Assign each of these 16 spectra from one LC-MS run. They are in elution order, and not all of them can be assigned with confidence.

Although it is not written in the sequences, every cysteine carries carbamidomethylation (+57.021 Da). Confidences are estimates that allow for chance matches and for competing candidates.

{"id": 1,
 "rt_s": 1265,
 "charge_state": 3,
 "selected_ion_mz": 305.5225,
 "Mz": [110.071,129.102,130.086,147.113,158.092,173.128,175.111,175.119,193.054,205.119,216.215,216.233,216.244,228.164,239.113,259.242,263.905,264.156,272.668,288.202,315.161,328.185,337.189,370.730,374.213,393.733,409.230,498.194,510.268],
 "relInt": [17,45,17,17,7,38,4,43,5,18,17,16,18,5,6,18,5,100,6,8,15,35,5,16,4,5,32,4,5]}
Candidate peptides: none found

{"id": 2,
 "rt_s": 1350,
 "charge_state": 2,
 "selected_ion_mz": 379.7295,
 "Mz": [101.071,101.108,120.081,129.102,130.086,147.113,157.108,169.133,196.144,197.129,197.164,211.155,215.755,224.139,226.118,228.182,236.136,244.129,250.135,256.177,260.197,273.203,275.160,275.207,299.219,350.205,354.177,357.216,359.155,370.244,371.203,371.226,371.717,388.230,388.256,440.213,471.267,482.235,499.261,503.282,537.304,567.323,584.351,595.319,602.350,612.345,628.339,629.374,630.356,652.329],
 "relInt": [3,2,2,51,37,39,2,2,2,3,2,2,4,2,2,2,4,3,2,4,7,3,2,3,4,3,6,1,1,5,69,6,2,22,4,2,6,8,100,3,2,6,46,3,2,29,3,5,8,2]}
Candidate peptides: no peptide assigned

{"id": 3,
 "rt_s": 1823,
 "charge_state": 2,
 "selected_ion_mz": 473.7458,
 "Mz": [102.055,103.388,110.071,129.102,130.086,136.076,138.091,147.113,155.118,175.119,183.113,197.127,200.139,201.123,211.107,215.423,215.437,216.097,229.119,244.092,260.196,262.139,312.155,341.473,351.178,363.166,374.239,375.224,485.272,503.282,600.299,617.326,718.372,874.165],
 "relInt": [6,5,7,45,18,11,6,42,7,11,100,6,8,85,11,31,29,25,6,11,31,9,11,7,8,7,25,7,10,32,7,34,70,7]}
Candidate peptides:
1) EVTNENIK, secure
Peak annotations: 147.113 (y1), 260.196 (y2), 374.239 (y3), 503.282 (y4), 617.326 (y5), 718.372 (y6), 229.119 (b2), 129.102 (y1-18), 130.086 (y1-17), 485.272 (y4-18), 600.299 (y5-17), 351.178 (y6-17^2), 211.107 (b2-18), 312.155 (b3-18), 102.055 (a1), 201.123 (a2), 216.097 (internal-TN), 244.092 (internal-NE)

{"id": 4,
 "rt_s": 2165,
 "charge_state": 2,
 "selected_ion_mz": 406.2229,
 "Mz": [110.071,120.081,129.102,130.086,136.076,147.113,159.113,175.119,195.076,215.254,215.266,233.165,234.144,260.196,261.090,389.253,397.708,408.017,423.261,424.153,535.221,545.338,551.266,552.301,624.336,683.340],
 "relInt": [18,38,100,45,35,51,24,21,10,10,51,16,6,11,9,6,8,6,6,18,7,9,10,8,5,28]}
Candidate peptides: no reliable match

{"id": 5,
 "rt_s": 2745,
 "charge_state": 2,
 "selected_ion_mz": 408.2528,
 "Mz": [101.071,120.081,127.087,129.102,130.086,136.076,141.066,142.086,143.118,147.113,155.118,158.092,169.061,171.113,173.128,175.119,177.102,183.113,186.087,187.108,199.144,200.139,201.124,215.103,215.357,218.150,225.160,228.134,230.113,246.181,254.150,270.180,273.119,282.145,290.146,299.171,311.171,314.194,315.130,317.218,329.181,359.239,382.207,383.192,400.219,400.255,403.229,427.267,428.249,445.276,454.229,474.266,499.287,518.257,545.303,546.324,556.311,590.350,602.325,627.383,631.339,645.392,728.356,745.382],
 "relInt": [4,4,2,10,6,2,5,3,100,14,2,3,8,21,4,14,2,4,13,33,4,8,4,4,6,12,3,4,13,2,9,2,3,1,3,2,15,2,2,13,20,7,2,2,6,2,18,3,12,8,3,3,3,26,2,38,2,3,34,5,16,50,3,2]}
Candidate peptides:
1) GIVTQVAK, secure
Peak annotations: 147.113 (y1), 218.150 (y2), 317.218 (y3), 445.276 (y4), 546.324 (y5), 645.392 (y6), 171.113 (b2), 270.180 (b3), 499.287 (b5), 129.102 (y1-18), 130.086 (y1-17), 200.139 (y2-18), 201.124 (y2-17), 427.267 (y4-18), 428.249 (y4-17), 627.383 (y6-18), 314.194 (y6-18^2), 143.118 (a2), 228.134 (internal-QV), 230.113 (internal-TQ), 299.171 (internal-QVA), 311.171 (internal-VTQ-18), 329.181 (internal-VTQ), 400.219 (internal-TQVA), 101.071 (immonium Q)
Apparently also in the isolation window: DVGADALR/2 at m/z 408.71, with 175.119 (y1), 215.103 (b2), 359.239 (y3), 474.266 (y4), 545.303 (y5), 602.325 (y6)

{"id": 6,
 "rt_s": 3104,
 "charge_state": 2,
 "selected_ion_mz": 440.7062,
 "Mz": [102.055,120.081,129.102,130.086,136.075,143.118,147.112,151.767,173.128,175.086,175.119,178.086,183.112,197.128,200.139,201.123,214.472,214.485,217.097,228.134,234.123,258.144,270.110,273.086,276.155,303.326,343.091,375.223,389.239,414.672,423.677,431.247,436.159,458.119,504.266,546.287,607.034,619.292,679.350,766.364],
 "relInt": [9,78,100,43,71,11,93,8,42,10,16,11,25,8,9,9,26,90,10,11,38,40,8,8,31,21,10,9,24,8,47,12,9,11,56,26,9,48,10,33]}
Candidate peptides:
1) NFDDLEK, secure
Peak annotations: 147.112 (y1), 276.155 (y2), 389.239 (y3), 504.266 (y4), 619.292 (y5), 766.364 (y6), 129.102 (y1-18), 130.086 (y1-17), 258.144 (y2-18), 234.123 (a2), 102.055 (immonium E), 120.081 (immonium F)

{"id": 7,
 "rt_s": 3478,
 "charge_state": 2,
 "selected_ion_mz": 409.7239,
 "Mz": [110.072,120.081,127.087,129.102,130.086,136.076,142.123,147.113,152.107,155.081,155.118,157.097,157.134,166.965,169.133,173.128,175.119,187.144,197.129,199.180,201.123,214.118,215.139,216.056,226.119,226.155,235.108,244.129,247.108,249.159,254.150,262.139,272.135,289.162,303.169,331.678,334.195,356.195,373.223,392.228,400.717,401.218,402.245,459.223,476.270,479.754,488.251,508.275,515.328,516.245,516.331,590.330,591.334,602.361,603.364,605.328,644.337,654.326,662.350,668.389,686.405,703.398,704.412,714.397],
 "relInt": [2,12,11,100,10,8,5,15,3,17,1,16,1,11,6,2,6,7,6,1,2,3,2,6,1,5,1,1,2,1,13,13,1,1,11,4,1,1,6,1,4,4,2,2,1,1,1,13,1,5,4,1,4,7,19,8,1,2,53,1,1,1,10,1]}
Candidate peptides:
1) GVGPVFDK, favoured
Peak annotations: 147.113 (y1), 262.139 (y2), 508.275 (y4), 605.328 (y5), 303.169 (y5^2), 662.350 (y6), 331.678 (y6^2), 157.097 (b2), 214.118 (b3), 130.086 (y1-17), 244.129 (y2-18), 644.337 (y6-18), 392.228 (b5-18), 654.326 (b7-18), 129.102 (a2), 400.717 (prec-18^2), 127.087 (internal-GP-28), 155.081 (internal-GP), 169.133 (internal-PV-28), 197.129 (internal-PV), 254.150 (internal-VGP), 401.218 (internal-GPVF), 459.223 (internal-PVFD), 120.081 (immonium F)

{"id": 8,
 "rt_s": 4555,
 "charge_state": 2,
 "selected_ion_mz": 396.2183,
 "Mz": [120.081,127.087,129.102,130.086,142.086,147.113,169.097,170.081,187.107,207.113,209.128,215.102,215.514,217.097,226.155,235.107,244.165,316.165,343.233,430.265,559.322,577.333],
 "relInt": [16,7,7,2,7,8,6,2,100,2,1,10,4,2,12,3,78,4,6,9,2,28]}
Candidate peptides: none found

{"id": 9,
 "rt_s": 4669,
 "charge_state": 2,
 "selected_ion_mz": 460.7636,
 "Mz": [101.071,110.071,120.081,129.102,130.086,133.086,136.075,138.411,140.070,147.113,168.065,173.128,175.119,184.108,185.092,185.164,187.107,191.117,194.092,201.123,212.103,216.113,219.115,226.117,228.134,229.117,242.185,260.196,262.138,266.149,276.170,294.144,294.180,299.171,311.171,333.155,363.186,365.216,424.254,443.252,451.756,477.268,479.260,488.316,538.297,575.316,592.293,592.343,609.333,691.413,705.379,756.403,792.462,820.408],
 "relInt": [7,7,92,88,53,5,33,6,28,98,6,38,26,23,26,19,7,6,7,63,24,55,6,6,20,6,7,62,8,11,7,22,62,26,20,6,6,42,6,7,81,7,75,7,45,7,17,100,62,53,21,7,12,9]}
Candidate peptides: no reliable match

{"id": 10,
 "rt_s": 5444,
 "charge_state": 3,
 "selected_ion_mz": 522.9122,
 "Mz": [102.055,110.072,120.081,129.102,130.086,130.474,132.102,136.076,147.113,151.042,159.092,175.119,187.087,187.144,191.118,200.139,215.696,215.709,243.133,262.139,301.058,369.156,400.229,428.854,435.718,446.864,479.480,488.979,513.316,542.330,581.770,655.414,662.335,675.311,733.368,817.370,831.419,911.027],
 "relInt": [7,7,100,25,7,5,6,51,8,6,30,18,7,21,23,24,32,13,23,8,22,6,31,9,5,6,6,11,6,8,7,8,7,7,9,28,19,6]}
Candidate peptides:
1) FAWYEHAGIETDK, probable
Peak annotations: 147.113 (y1), 262.139 (y2), 662.335 (y6), 733.368 (y7), 435.718 (y8^2), 581.770 (y10^2), 129.102 (y1-18), 130.086 (y1-17), 191.118 (a2), 243.133 (internal-IE), 102.055 (immonium E), 110.072 (immonium H), 120.081 (immonium F), 136.076 (immonium Y), 159.092 (immonium W)

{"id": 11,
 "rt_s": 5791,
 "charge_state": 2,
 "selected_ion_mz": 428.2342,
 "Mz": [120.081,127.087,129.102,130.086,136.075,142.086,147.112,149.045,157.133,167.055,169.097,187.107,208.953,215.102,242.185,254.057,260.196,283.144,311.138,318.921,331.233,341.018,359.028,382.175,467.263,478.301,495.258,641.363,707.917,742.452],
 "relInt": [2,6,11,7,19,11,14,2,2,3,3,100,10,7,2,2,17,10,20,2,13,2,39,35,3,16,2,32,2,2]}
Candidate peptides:
1) DVYFAIK, probable
Peak annotations: 147.112 (y1), 260.196 (y2), 331.233 (y3), 478.301 (y4), 641.363 (y5), 215.102 (b2), 129.102 (y1-18), 130.086 (y1-17), 242.185 (y2-18), 187.107 (a2), 283.144 (internal-YF-28), 311.138 (internal-YF), 382.175 (internal-YFA), 495.258 (internal-YFAI), 120.081 (immonium F), 136.075 (immonium Y)

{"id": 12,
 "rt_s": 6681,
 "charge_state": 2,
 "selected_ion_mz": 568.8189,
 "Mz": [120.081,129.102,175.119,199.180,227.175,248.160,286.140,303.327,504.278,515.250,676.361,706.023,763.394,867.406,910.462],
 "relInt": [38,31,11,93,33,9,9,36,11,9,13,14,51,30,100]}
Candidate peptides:
1) LLFSTASIER, probable
Peak annotations: 175.119 (y1), 504.278 (y4), 676.361 (y6), 763.394 (y7), 910.462 (y8), 227.175 (b2), 199.180 (a2), 120.081 (immonium F)

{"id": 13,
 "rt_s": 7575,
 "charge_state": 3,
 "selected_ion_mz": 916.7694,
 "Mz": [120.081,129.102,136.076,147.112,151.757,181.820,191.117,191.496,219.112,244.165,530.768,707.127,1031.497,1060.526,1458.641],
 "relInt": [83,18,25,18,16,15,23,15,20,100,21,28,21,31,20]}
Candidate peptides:
1) FASAFYGPFRDAAESAPVDNEYVPK, uncertain
Peak annotations: 147.112 (y1), 244.165 (y2), 1060.526 (y9), 530.768 (y9^2), 1031.497 (y19^2), 219.112 (b2), 129.102 (y1-18), 191.117 (a2), 120.081 (immonium F), 136.076 (immonium Y)

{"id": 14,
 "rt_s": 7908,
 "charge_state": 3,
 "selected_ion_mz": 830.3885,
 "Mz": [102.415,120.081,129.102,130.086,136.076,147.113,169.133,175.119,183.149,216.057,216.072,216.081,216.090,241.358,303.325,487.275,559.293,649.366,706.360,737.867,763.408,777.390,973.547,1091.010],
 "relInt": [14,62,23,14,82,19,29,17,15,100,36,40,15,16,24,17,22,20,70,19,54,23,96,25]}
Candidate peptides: none found

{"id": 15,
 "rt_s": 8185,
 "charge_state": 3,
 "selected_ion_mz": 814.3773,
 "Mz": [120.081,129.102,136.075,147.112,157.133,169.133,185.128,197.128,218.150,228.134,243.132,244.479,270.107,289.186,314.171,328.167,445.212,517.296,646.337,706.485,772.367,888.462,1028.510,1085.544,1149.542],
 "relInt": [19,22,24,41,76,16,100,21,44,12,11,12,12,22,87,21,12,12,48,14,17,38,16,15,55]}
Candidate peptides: none found

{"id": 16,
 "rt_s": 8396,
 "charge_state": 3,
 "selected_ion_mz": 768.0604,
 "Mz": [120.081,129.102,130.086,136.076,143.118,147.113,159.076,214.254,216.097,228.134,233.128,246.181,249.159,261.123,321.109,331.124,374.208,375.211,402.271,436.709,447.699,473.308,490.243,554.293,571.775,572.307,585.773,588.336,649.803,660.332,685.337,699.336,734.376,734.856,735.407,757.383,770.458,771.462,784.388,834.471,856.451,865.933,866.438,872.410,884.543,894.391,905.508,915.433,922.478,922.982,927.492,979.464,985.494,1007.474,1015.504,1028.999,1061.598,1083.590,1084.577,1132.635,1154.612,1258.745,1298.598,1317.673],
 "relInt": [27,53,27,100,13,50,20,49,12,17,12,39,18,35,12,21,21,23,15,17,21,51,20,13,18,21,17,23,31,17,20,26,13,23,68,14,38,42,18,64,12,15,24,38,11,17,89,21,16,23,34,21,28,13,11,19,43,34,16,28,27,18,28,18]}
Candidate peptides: unknown

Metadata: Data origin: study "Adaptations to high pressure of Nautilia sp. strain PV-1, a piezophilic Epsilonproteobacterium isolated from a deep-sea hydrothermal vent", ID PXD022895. The sample was prepared from Nautilia sp. PV-1. The study examines how hydrostatic pressure affects protein expression in a piezophilic, thermophilic, chemolithoautotrophic deep-sea vent bacterium. Cells were grown in a high-pressure continuous culture at high pressure (20 MPa) and low pressure, and in low-pressure batch culture, and compared by label-free spectral-counting proteomics with two biological and two technical replicates. Experimental condition: strain: PV-1; material: cells; genome: NZ_CP026530. Proteins were digested with trypsin. The data come from Q Exactive HF.